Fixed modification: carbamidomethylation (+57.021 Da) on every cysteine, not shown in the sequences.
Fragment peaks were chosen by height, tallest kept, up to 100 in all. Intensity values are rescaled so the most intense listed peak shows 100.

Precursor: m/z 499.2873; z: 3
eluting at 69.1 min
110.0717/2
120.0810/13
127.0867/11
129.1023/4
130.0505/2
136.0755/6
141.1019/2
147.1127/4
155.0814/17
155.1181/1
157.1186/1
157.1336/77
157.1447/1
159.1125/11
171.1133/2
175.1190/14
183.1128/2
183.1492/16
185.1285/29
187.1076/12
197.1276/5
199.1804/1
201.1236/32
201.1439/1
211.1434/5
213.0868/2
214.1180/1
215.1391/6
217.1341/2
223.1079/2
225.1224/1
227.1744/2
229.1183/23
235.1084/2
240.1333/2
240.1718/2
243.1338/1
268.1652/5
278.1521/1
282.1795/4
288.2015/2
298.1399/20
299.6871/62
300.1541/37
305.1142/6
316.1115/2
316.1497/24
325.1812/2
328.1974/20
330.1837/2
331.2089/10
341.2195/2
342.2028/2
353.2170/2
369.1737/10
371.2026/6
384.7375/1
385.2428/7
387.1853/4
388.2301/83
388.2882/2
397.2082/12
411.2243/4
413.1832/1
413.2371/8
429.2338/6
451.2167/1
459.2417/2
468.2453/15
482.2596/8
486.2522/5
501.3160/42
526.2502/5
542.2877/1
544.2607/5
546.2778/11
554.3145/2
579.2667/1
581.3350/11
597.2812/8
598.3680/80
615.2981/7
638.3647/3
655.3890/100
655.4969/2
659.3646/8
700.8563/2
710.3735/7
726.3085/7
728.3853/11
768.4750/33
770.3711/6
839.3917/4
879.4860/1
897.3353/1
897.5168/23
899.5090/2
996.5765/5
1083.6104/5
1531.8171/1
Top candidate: ALDLSVEIGPLGGVR
ID confidence: 99%
Competing matches: none found
Precursor mass error: -0.3 ppm | Bond coverage: 12 of 14 | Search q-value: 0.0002 | From protein: Peroxiredoxin-5 (PSYICH_LOCUS14510, A0A9P0D5G5) | Residues: 138-152 | Neutral mass: 1494.840 Da
Fragment ions:
- 127.0867: internal GP-CO
- 155.0814: internal GP
- 157.1336: a2
- 159.1125: internal SV-CO
- 171.1133: internal IG
- 175.1190: y1
- 183.1128: internal LS-H2O
- 183.1492: internal PL-CO
- 185.1285: b2
- 187.1076: internal SV
- 201.1236: internal LS
- 211.1434: internal PL
- 214.1180: internal GGV
- 215.1391: internal EI-CO
- 225.1224: internal EI-H2O
- 229.1183: internal LD
- 243.1338: internal EI
- 268.1652: internal IGP
- 298.1399: internal DLS-H2O
- 299.6871: y6++
- 300.1541: b3
- 316.1497: internal DLS
- 328.1974: y7++
- 331.2089: y3
- 342.2028: internal LDL
- 371.2026: y4-NH3
- 384.7375: y8++
- 385.2428: a4
- 388.2301: y4
- 397.2082: internal EIGP
- 413.2371: b4
- 429.2338: internal LDLS
- 482.2596: b5-H2O
- 501.3160: y5
- 581.3350: b6-H2O
- 598.3680: y6
- 638.3647: y7-NH3
- 655.3890: y7
- 710.3735: b7-H2O
- 728.3853: b7
- 768.4750: y8
- 897.5168: y9
- 996.5765: y10
- 1083.6104: y11

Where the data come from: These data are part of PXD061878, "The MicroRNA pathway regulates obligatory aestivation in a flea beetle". The sample originates from Psylliodes chrysocephalus. Sample details: material: whole body, adult females (pool of 4). enzyme=trypsin. Which instrument and fragmentation? Q Exactive and HCD.